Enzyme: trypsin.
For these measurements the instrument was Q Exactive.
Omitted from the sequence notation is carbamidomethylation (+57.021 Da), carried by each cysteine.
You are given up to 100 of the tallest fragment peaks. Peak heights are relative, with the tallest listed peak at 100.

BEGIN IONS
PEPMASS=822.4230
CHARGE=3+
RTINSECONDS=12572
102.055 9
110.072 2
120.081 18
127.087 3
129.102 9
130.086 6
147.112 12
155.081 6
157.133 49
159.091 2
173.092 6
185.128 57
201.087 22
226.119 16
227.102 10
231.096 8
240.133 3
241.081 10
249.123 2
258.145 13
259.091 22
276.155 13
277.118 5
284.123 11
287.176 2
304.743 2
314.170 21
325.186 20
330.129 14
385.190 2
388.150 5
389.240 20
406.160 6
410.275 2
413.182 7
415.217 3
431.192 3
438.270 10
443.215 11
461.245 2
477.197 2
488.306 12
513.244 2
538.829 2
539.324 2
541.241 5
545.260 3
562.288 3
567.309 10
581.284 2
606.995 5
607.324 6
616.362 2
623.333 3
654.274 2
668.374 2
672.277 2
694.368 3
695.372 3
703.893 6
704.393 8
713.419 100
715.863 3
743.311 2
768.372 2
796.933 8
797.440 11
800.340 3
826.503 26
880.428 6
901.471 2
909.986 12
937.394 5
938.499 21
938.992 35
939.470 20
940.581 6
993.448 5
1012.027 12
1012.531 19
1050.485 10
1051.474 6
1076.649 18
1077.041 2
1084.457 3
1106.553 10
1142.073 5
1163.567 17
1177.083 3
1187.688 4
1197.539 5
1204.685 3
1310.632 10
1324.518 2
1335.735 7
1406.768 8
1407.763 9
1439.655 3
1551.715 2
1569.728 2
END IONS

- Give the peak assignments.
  [(102.055, "imm E"), (110.072, "imm H"), (120.081, "imm F"), (127.087, "int GP-28"), (129.102, "y(1)-18"), (130.086, "y(1)-17"), (147.112, "y(1)"), (155.081, "int GP"), (157.133, "a(2)"), (159.091, "imm W"), (173.092, "int AE-28"), (185.128, "b(2)"), (201.087, "int AE"), (226.119, "int PQ"), (227.102, "int PE"), (231.096, "int EE-28"), (241.081, "int EE-18"), (249.123, "int EF-28"), (258.145, "y(2)-18"), (259.091, "int EE"), (276.155, "y(2)"), (277.118, "int EF"), (284.123, "int GPE"), (314.170, "b(3)"), (325.186, "int PQV"), (330.129, "int AEE"), (388.150, "int EEF-18"), (389.240, "y(3)"), (406.160, "int EEF"), (413.182, "int PEW"), (415.217, "a(4)"), (431.192, "int EFGP"), (438.270, "int IPQV"), (443.215, "b(4)"), (477.197, "int AEEF"), (488.306, "y(4)"), (538.829, "y(9)^2+"), (567.309, "int PQVLE"), (616.362, "y(5)"), (668.374, "y(11)^2+"), (695.372, "y(12)-17^2+"), (703.893, "y(12)^2+"), (704.393, "y(12)^2+ iso1"), (713.419, "y(6)"), (743.311, "int PEWAMQ"), (796.933, "y(13)^2+"), (797.440, "y(13)^2+ iso1"), (826.503, "y(7)"), (901.471, "y(15)-17^2+"), (909.986, "y(15)^2+"), (938.499, "y(16)^2+"), (1012.027, "y(17)^2+"), (1012.531, "y(17)^2+ iso1"), (1076.649, "y(9)"), (1187.688, "y(10)-17"), (1204.685, "y(10)"), (1335.735, "y(11)"), (1406.768, "y(12)"), (1407.763, "y(12) iso1")]

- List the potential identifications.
  LAEEFGPEWAMQHIIPQVLEK 0.99